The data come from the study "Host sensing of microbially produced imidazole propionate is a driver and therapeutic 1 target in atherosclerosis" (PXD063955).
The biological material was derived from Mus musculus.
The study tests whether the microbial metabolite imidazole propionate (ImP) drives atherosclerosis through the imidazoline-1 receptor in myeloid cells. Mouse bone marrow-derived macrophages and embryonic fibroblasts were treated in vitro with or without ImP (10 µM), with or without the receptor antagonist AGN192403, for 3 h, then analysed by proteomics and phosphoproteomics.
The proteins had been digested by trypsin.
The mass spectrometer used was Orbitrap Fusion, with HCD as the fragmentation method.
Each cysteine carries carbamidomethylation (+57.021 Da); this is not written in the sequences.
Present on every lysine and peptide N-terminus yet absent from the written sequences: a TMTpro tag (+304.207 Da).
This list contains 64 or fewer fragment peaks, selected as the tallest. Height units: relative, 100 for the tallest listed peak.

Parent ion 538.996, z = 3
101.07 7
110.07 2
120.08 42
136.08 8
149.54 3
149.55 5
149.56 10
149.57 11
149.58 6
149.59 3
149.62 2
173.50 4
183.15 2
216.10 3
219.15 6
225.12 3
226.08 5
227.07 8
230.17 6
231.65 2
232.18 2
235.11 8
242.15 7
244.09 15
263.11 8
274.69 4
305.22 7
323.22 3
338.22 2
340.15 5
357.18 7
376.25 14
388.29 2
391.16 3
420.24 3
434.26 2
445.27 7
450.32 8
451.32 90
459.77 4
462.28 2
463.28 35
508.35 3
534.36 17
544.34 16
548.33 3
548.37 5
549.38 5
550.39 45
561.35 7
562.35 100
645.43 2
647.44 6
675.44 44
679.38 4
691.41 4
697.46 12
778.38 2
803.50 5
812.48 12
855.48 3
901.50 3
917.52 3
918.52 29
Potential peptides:
- ASVIQDFVK, probability 0.99
Monoisotopic mass: 1613.9638 Da | Explained intensity: 77% | Bonds covered: 8 of 8 | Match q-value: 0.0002 | From protein: CGG triplet repeat-binding protein 1 (Cggbp1, Q8BHG9) | Order not shown by the fragments: none
What each peak is:
101.07 7 immonium Q
110.07 2 unknown
120.08 42 immonium F
136.08 8 unknown
149.54 3 unknown
149.55 5 unknown
149.56 10 unknown
149.57 11 unknown
149.58 6 unknown
149.59 3 unknown
149.62 2 unknown
173.50 4 unknown
183.15 2 unknown
216.10 3 internal QD-CO
219.15 6 unknown
225.12 3 unknown
226.08 5 unknown
227.07 8 unknown
230.17 6 unknown
231.65 2 unknown
232.18 2 unknown
235.11 8 internal DF-CO
242.15 7 internal IQ
244.09 15 internal QD
263.11 8 internal DF
274.69 4 unknown
305.22 7 whole tag
323.22 3 unknown
338.22 2 unknown
340.15 5 unknown
357.18 7 internal IQD
376.25 14 b1+
388.29 2 unknown
391.16 3 internal QDF
420.24 3 unknown
434.26 2 unknown
445.27 7 b2-H2O+
450.32 8 unknown
451.32 90 y1+
459.77 4 unknown
462.28 2 unknown
463.28 35 b2+
508.35 3 unknown
534.36 17 a3+
544.34 16 b3-H2O+
548.33 3 unknown
548.37 5 unknown
549.38 5 unknown
550.39 45 y2+
561.35 7 unknown
562.35 100 b3+
645.43 2 unknown
647.44 6 a4+
675.44 44 b4+
679.38 4 unknown
691.41 4 unknown
697.46 12 y3+
778.38 2 unknown
803.50 5 b5+
812.48 12 y4+
855.48 3 unknown
901.50 3 b6-NH3+
917.52 3 unknown
918.52 29 b6+